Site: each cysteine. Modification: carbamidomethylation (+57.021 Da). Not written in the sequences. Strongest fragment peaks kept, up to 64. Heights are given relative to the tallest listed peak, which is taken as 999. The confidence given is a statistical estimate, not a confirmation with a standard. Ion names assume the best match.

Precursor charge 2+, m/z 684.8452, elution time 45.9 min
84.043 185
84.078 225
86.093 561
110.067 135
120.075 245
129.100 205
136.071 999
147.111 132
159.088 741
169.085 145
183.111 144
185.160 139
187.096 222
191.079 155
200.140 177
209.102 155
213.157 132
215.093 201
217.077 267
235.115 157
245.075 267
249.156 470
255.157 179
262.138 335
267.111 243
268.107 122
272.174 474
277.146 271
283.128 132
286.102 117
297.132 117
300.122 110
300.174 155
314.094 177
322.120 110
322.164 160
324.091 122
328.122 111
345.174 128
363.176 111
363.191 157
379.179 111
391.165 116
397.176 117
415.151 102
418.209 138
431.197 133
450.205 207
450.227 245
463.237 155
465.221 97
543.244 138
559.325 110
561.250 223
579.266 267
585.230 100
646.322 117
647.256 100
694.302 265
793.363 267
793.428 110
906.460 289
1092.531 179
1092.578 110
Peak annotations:
* 147.111 = y1
* 262.138 = y2
* 363.191 = y3
* 450.227 = y4
* 579.266 = y5
* 694.302 = y6
* 793.363 = y7
* 397.176 = y7 2+
* 906.460 = y8
* 1092.531 = y9
* 277.146 = b2
* 463.237 = b3
* 129.100 = y1-H2O
* 345.174 = y3-H2O
* 561.250 = y5-H2O
* 249.156 = a2
* 84.043 = Imm-E-H2O
* 86.093 = Imm-L/I
Plausible peptides:
* LYWLVDESTDK - 99%
PTMs: none | Chemical formula: C63H93N13O21 | Bond coverage: 9 of 10 | Order not shown by the fragments: L1-Y2

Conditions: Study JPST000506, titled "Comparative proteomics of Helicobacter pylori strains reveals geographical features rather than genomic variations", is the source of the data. Protein cleavage by trypsin.